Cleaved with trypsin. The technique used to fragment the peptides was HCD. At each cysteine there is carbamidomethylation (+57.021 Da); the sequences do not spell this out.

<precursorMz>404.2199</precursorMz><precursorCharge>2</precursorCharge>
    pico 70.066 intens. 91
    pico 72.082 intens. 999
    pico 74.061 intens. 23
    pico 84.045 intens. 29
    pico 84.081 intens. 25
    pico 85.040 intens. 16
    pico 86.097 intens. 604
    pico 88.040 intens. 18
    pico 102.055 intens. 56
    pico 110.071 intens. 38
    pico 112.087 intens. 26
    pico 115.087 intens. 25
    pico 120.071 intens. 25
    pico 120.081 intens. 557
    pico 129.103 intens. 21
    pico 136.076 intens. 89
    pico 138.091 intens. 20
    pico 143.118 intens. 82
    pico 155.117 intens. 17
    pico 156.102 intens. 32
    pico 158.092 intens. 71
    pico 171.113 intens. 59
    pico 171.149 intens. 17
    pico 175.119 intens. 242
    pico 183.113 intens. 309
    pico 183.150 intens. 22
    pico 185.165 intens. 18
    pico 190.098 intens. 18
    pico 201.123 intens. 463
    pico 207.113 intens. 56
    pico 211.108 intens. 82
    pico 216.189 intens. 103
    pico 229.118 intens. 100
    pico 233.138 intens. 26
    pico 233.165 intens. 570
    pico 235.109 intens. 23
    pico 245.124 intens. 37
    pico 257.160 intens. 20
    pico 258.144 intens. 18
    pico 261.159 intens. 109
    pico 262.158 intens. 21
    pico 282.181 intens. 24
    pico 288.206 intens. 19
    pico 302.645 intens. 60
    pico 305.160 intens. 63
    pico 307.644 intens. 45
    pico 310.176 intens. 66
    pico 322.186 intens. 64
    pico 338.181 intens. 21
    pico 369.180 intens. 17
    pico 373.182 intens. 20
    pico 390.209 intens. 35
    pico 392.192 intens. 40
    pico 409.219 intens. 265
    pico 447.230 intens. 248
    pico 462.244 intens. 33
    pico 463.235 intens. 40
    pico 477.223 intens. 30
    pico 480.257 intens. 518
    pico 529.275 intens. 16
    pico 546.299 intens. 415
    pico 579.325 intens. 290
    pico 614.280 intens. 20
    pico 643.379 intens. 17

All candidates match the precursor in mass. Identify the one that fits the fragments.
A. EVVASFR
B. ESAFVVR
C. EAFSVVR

A, which is EVVASFR. The matched b and y ions number 6 for A, 1 for B and 1 for C.

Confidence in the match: 98%
Peak assignments:
y1	175.12
y2	322.19
y3	409.22
y4	480.26
y5	579.33
b2	229.12
y1-NH3	158.09
y2-NH3	305.16
y3-NH3	392.19
y4-H2O	462.24
y4-NH3	463.24
b2-H2O	211.11
b3-H2O	310.18
a1	102.06
a2	201.12
internal VA-CO	143.12
internal VA	171.11
internal SF-CO	207.11
internal SF	235.11
internal VAS	258.14
V immonium	72.08
E-H2O immonium	84.05
R-NH3 immonium	112.09
F immonium	120.08